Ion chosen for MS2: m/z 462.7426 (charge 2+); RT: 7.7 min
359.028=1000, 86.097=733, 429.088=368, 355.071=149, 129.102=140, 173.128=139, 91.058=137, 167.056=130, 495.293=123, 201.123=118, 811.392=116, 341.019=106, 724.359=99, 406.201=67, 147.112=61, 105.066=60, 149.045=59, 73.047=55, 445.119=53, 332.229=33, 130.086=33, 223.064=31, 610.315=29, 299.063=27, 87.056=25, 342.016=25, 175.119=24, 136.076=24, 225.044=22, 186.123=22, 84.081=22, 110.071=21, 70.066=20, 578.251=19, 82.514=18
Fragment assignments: 84.08 imm(K-NH3); 86.10 imm(L/I); 87.06 imm(N); 129.10 y1-H2O; 130.09 y1-NH3; 136.08 imm(Y); 147.11 y1; 173.13 a2; 201.12 b2; 332.23 y3; 406.20 y7++; 495.29 y4; 610.32 y5; 724.36 y6; 811.39 y7
Candidate sequences:
1. LSNDYGKK 0.99
PTMs: none | Monoisotopic mass: 923.4712 Da | Mass error: -0.6 ppm | Share of listed intensity explained: 43% | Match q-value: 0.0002 | Neutral mass: 923.471 Da | Order not fixed by the main ion series: G6-K7

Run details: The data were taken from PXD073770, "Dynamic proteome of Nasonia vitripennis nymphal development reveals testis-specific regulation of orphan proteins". The sample was obtained from Nasonia vitripennis. The protein sample was treated with trypsin for digestion. MS/MS acquired on Q Exactive HF.